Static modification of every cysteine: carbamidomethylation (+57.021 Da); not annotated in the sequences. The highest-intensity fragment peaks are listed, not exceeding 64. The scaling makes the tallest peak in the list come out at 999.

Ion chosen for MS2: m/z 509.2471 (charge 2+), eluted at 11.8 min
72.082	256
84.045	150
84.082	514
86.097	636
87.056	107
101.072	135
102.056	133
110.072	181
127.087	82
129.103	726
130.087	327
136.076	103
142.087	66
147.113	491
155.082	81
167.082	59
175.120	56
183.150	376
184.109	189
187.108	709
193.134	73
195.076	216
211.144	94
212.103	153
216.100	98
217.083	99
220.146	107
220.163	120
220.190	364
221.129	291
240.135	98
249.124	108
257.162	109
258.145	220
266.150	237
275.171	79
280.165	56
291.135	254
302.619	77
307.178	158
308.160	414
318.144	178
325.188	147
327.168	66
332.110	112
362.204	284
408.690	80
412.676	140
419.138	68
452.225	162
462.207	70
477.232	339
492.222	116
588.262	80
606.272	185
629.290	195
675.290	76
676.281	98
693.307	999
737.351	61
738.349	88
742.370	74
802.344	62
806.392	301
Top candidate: NPLSEDSQK
P(correct): 0.99
Lower-ranked matches: none found
Mods: none
Elemental formula: C41H68N12O18
Calculated monoisotopic mass: 1016.4775 Da
Error: +2.2 ppm
Explained intensity: 64%
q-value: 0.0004
Precursor neutral mass: 1016.480 Da
Order not shown by the fragments: none
Fragment annotation:
| m/z | ion |
|---|---|
| 693.307 | y6 |
| 129.103 | y1-H2O |
| 86.097 | immonium L/I |
| 84.082 | immonium K-NH3 |
| 147.113 | y1 |
| 308.160 | b3-NH3 |
| 183.150 | int PL-CO |
| 477.232 | y4 |
| 130.087 | y1-NH3 |
| 806.392 | y7 |
| 362.204 | y3 |
| 258.145 | y2-NH3 |
| 195.076 | b2-NH3 |
| 184.109 | a2 |
| 606.272 | y5 |
| 452.225 | y8 2+ |
| 307.178 | b3-H2O |
| 212.103 | b2 |
| 84.045 | immonium E-H2O |
| 325.188 | b3 |
| 101.072 | immonium Q |
| 102.056 | immonium E |
| 332.110 | int SED |
| 257.162 | y2-H2O |
| 87.056 | a1 |
| 217.083 | int SE |
| 216.100 | int SQ |
| 676.281 | y6-NH3 |
| 211.144 | int PL |
| 588.262 | y5-H2O |
| 275.171 | y2 |
| 675.290 | y6-H2O |

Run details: Sampled organism(s): Plasmodium falciparum 3D7. Proteolysis: trypsin. Which instrument and fragmentation? Q Exactive HF and HCD.